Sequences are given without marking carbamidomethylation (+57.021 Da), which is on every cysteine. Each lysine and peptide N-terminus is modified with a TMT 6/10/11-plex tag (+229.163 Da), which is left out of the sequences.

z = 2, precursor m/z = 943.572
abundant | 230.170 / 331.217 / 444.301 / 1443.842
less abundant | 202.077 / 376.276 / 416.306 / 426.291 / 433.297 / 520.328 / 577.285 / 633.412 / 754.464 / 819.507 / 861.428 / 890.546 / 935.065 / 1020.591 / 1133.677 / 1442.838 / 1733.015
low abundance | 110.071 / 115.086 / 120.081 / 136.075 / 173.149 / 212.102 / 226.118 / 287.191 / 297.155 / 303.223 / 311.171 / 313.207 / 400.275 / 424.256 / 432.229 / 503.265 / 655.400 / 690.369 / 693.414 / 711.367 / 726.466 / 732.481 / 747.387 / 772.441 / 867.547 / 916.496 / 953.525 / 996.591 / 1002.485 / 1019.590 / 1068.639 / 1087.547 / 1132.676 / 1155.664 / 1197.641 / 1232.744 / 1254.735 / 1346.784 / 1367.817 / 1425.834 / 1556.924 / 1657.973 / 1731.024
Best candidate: TIPNVIEASVISGK
Posterior probability: 99%
Not ruled out: none found
Modifications: only the fixed ones | Formula: C79[13C]8H150N18[15N]2O25 | Matched intensity: 59% | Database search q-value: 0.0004 | Neutral mass: 1885.129 Da | Cleavage: one end was not made by the enzyme
Peak labels: {"376.276": "y1+", "433.297": "y2+", "520.328": "y3+", "633.412": "y4+", "732.481": "y5+", "819.507": "y6+", "890.546": "y7+", "1019.590": "y8+", "1132.676": "y9+", "1442.838": "y12+", "331.217": "b1+", "444.301": "b2+", "655.400": "b4+", "754.464": "b5+", "867.547": "b6+", "996.591": "b7+", "426.291": "b2-H2O+", "303.223": "a1+", "416.306": "a2+", "726.466": "a5+", "935.065": "precursor-NH3++", "212.102": "int PN", "311.171": "int PNV", "424.256": "int IPNV", "230.170": "tag ion", "1020.591": "y8+ 13C", "1133.677": "y9+ 13C"}

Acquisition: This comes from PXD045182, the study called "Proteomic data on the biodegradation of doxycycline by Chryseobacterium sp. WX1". The sample was sourced from Chryseobacterium sp. P567. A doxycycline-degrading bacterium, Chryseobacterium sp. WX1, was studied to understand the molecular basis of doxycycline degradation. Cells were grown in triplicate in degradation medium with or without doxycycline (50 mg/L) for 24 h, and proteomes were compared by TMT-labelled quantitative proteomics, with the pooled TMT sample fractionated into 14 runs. Sample details: strain: WX1; material: cells; time: 24 h; medium: doxycycline degradation medium. The digest was prepared with trypsin. Precursors were fragmented using HCD; instrument: Orbitrap Exploris 480.